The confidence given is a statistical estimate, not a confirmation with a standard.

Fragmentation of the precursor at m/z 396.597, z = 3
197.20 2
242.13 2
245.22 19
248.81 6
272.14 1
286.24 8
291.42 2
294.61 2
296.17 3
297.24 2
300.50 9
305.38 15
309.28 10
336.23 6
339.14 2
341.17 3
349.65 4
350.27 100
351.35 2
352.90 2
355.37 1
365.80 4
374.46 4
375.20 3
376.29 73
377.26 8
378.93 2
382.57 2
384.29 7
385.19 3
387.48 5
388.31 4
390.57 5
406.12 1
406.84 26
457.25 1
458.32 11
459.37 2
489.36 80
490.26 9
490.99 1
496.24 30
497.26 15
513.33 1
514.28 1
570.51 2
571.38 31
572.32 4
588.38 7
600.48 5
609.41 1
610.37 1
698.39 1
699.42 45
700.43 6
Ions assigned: 350.27 is b5++, 489.36 is y2, 376.29 is y1, 699.42 is b5, 571.38 is b3, 406.84 is b6++, 245.22 is y2++, 458.32 is b2, 309.28 is y4++, 490.26 is y2 isotope, 286.24 is b3++, 377.26 is y1 isotope, 700.43 is b5 isotope, 572.32 is b3 isotope, 365.80 is y5++, 341.17 is b5-H2O++, 459.37 is b2 isotope
Suggested sequence: (+229.16)-DLLGALK(+229.16) (outside chance) / (+229.16)-DILGALK(+229.16) (outside chance) / (+229.16)-LLDGALK(+229.16) (outside chance)
Measured neutral mass: 1186.769 Da

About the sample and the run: The sample is from Homo sapiens. enzyme=trypsin. How were the spectra acquired? On Orbitrap Fusion Lumos, using CID. Fragment m/z values are accurate only to about 0.5.